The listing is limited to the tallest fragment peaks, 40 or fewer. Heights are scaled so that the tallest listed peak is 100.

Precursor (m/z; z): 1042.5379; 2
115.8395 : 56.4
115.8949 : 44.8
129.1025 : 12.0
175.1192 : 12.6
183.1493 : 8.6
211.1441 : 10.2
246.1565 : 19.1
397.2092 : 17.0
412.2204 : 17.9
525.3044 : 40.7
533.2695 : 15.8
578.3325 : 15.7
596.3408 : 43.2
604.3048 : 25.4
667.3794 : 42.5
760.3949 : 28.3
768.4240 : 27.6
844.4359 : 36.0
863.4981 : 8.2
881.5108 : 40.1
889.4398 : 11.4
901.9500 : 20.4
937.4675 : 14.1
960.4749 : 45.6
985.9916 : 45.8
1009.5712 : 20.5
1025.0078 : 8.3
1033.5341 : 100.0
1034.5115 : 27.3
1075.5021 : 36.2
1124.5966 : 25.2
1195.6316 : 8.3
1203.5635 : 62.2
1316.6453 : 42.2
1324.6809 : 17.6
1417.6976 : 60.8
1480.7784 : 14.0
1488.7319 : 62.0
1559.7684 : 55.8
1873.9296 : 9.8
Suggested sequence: LPADKAATLQDAEGVASAEAR [confident]
Molecular formula: C87H146N26O33 | Precursor mass error: +3.2 ppm | Explained intensity: 88% | Cleavages seen: 17 of 20 | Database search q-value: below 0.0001 | Measured neutral mass: 2083.061 Da
Marked peaks: 1033.5341 is parent-H2O 2+; 1203.5635 is y12; 1488.7319 is y15; 1417.6976 is y14; 1559.7684 is y16; 985.9916 is y20 2+; 960.4749 is y10; 596.3408 is b6; 667.3794 is b7; 1316.6453 is y13; 525.3044 is b5; 881.5108 is b9; 1075.5021 is y11; 844.4359 is y17 2+; 760.3949 is y8; 768.4240 is b8; 604.3048 is y6; 1124.5966 is b11; 1009.5712 is b10; 901.9500 is y18 2+; 246.1565 is y2; 412.2204 is int. PADK; 1324.6809 is b13; 397.2092 is b4; 533.2695 is y5; 578.3325 is b6-H2O; 937.4675 is y19 2+; 1480.7784 is b15; 175.1192 is y1; 889.4398 is y9; 211.1441 is b2; 1873.9296 is y19; 183.1493 is a2; 1195.6316 is b12; 863.4981 is b9-H2O

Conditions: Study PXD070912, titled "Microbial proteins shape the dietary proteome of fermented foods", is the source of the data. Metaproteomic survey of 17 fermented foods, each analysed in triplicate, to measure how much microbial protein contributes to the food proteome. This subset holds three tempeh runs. Sample conditions: material: tempeh; extract: SDS lysate, S-Trap tryptic peptides. The proteins had been digested by trypsin. Spectra from Orbitrap Exploris 480, fragmentation method HCD.